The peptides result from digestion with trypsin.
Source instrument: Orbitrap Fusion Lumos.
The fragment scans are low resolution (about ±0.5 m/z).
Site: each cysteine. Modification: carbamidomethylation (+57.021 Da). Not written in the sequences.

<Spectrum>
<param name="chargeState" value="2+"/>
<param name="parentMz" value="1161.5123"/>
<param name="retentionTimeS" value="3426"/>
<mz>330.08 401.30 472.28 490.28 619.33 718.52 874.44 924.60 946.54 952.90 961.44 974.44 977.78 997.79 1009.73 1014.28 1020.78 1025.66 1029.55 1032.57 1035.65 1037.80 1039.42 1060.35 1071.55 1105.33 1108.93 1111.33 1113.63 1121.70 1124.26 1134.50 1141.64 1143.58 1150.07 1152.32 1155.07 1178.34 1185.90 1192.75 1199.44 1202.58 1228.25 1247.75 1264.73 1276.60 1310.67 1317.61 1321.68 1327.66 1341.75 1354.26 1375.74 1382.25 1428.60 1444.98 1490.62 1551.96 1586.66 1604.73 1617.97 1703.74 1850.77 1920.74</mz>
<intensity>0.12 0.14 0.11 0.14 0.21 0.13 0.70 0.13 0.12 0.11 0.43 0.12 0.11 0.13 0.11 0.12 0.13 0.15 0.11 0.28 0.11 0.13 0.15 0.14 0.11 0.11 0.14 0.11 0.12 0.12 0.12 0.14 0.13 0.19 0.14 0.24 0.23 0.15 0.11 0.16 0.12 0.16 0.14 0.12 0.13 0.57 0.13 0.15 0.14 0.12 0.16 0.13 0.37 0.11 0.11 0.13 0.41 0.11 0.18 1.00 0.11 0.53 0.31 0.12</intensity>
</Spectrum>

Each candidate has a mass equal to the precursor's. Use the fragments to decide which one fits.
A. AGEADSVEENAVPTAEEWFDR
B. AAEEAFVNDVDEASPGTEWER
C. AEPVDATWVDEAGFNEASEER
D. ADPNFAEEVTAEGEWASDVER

B fits best.

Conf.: 99%
Marked peaks: 401.30 is b4, 472.28 is b5, 490.28 is y3, 619.33 is y4 or b6, 718.52 is b7, 874.44 is y7, 961.44 is y8, 1029.55 is b10-NH3, 1032.57 is y9, 1143.58 is b11-H2O or y10-H2O, 1276.60 is y11, 1375.74 is y12, 1490.62 is y13, 1604.73 is y14, 1703.74 is y15, 1850.77 is y16